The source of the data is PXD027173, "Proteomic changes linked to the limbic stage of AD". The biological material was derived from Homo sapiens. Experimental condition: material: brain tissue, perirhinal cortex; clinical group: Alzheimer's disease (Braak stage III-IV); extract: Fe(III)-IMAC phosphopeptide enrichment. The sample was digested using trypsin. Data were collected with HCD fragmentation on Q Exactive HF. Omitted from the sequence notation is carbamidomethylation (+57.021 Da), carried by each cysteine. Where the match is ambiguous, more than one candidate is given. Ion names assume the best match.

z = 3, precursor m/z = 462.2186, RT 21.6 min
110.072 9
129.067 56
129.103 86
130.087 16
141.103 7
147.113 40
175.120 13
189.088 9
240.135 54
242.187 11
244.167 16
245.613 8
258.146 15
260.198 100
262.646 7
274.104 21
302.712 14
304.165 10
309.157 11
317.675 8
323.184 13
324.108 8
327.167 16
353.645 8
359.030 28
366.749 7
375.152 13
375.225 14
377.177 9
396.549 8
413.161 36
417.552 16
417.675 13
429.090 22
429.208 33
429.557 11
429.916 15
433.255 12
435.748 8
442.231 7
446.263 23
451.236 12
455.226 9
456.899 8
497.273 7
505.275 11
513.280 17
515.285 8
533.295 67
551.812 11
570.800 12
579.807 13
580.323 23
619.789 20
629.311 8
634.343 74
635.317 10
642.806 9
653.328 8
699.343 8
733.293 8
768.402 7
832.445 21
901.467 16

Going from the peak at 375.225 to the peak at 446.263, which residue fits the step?
The peaks are 71.038 apart, matching alanine (A) with residue mass 71.037.

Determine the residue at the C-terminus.
K (lysine).

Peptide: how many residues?
Its length is 13 residues.

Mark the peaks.
147.113 (y1 +K) | 260.198 (y2 +L) | 375.225 (y3 +D) | 446.263 (y4 +A) | 533.295 (y5 +S) | 634.343 (y6 +T) | 317.675 (y6²⁺) | 832.445 (y8 +PT) | 129.067 (b2 +GA) | 129.103 (y1-H2O) | 130.087 (y1-NH3) | 242.187 (y2-H2O) | 515.285 (y5-H2O) | 258.146 (y5-H2O²⁺) | 901.467 (y9-H3PO4) | 451.236 (y9-H3PO4²⁺) | 579.807 (y11-H3PO4²⁺) | 619.789 (y11-H2O²⁺) | 455.226 (b5-H3PO4) | 653.328 (b7-H3PO4) | 733.293 (b7-H2O) | 327.167 (b7-H3PO4²⁺) | 417.675 (b8-H2O²⁺) | 429.557 (precursor-H3PO4³⁺) | 189.088 (int(TS)) | 274.104 (int(SAD)) | 375.152 (int(TSAD))

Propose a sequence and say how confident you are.
GAEKS[Phospho]PTTSADLK
Confidence in the match: 0.99

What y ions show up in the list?
y1, y2, y3, y4, y5, y6 and y8.

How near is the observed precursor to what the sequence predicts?
Computed m/z 462.2167, giving +4.1 ppm error.

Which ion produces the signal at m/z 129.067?
m/z 129.067 is labelled b2, which refers to the first 2 residues (GA), charge 1+.

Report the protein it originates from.
Breast carcinoma-amplified sequence 1 (BCAS1, O75363), residues 310 to 322.